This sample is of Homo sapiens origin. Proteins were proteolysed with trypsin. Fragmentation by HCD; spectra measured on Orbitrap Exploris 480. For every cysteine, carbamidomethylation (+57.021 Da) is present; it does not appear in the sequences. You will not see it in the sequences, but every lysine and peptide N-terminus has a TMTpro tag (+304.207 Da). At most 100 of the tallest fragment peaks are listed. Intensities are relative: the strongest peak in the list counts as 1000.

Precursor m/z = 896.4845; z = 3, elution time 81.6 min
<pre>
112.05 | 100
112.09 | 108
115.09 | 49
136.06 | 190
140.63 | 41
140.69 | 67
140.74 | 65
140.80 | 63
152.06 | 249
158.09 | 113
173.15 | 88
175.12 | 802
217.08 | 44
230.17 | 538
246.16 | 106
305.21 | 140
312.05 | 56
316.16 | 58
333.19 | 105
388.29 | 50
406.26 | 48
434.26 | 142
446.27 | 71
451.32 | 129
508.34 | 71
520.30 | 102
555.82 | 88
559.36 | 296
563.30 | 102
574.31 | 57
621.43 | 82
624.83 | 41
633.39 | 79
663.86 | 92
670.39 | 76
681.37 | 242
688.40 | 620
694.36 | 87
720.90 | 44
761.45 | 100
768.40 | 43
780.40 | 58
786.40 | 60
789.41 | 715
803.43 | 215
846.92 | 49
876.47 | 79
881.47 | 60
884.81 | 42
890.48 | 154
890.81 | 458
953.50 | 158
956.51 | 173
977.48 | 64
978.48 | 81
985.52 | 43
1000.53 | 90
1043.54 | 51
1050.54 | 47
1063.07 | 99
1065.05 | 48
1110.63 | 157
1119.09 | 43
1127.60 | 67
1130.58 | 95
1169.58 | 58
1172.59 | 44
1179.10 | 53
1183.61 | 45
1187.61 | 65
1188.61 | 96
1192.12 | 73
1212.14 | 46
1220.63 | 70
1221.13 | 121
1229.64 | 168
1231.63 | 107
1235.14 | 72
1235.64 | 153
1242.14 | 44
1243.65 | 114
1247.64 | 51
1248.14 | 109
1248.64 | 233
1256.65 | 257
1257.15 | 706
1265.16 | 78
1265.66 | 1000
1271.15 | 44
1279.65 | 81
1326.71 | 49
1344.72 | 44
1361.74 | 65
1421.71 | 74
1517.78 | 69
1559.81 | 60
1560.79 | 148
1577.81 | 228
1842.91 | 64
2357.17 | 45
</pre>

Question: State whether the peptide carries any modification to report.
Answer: Negative.

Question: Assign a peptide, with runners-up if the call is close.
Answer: EEKDSEITSTRDELLSAR (secure, 99%)

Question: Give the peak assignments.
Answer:
| m/z | ion |
|---|---|
| 112.09 | immonium R-NH3 |
| 158.09 | y1-NH3 |
| 175.12 | y1 |
| 217.08 | int(SE) |
| 246.16 | y2 |
| 305.21 | cleaved tag |
| 316.16 | y3-NH3 |
| 333.19 | y3 |
| 406.26 | a1 |
| 434.26 | b1 |
| 446.27 | y4 |
| 555.82 | b4++ |
| 559.36 | y5 |
| 563.30 | b2 |
| 574.31 | y10++ |
| 624.83 | y11++ |
| 663.86 | b6++ |
| 670.39 | y6-H2O |
| 681.37 | y12++ |
| 688.40 | y6 |
| 780.40 | y14-H2O++ |
| 786.40 | y7-NH3 |
| 789.41 | y14++ |
| 803.43 | y7 |
| 846.92 | y15++ |
| 890.48 | parent-H2O+++ |
| 890.81 | parent-NH3+++ |
| 1000.53 | b12++ |
| 1043.54 | y9-NH3 |
| 1063.07 | y16++ |
| 1065.05 | b13++ |
| 1110.63 | b4 |
| 1119.09 | y17-NH3++ |
| 1127.60 | y17++ |
| 1130.58 | y10-NH3 |
| 1231.63 | y11-NH3 |
| 1248.64 | y11 |
| 1326.71 | b6 |
| 1344.72 | y12-NH3 |
| 1361.74 | y12 |
| 1559.81 | y14-H2O |
| 1560.79 | y14-NH3 |
| 1577.81 | y14 |